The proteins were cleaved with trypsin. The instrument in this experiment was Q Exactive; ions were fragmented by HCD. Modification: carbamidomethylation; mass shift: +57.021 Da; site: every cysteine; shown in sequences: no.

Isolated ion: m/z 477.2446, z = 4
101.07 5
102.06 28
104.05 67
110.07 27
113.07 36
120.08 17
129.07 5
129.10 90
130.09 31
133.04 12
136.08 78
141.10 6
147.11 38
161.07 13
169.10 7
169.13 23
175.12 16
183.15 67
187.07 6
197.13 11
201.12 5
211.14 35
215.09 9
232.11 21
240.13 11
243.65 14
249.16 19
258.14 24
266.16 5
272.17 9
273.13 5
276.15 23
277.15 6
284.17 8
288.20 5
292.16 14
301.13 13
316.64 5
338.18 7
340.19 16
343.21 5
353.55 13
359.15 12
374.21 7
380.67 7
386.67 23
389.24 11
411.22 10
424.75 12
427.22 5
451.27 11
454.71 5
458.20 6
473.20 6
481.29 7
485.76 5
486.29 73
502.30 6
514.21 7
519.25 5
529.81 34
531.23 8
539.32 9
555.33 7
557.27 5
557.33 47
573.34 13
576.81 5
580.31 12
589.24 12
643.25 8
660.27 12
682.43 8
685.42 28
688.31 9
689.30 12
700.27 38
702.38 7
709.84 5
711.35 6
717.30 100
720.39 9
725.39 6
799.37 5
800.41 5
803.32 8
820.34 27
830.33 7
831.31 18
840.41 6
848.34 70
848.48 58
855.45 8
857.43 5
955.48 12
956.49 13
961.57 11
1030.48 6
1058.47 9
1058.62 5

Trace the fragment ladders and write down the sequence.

The neutral mass is 1904.949 Da for the 4+ precursor at m/z 477.2446.

y ions read from the C-terminal end; the starting point is water plus a proton (19.018):
y1 147.11: +128.09 = K
y2 276.15: +129.04 = E
y3 389.24: +113.09 = L/I
y4 486.29: +97.05 = P
y5 557.33: +71.04 = A
y6 685.42: +128.09 = K
y7 848.48: +163.06 = Y
y8 961.57: +113.09 = L/I
y9 1058.62: +97.05 = P
MH+ minus the last y ion: 847.34 = an open gap

The b-ion series, read from the N-terminus, with a start of 1.007 (one proton):
b? 531.23: +530.22 = an open gap
b? 660.27: +129.04 = E
b? 717.30: +57.03 = G
b? 848.34: +131.04 = M
b? 1058.47: +210.13 = a gap that fits L/I + P (order open)

Partial sequence: <530.22>EGMPLYKAPLEK. L = Leu or Ile.

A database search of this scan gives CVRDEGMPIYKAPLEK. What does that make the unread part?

Gap 530.22 -> C(+57.02)VRD (530.227)
Calculated mass 1904.949 Da; observed 1904.949 Da.

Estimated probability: 0.99
Fragment matches:
E immonium: 102.06
M immonium: 104.05
y1-H2O: 129.10
y1-NH3: 130.09
a1: 133.04
Y immonium: 136.08
internal AP-CO: 141.10
y1: 147.11
internal AP: 169.10
internal PI-CO: 183.15
internal EG: 187.07
internal PI: 211.14
a2: 232.11
y4²⁺: 243.65
internal IY-CO: 249.16
y2-H2O: 258.14
y2: 276.15
internal IY: 277.15
internal YK: 292.16
internal PLE: 340.19
y6²⁺: 343.21
y9³⁺: 353.55
b6²⁺: 359.15
internal PIY: 374.21
y3: 389.24
internal APLE: 411.22
y7²⁺: 424.75
internal RDEG: 458.20
b8²⁺: 473.20
y8²⁺: 481.29
y4: 486.29
internal PIYK: 502.30
b4-NH3: 514.21
y9²⁺: 529.81
b4: 531.23
y5-H2O: 539.32
y5: 557.33
internal PIYKA: 573.34
b5-NH3: 643.25
b5: 660.27
y6: 685.42
a6: 689.30
b6-NH3: 700.27
b6: 717.30
a7: 820.34
b7-H2O: 830.33
b7-NH3: 831.31
b7: 848.34
y7: 848.48
y8: 961.57
a9: 1030.48
b9: 1058.47
y9: 1058.62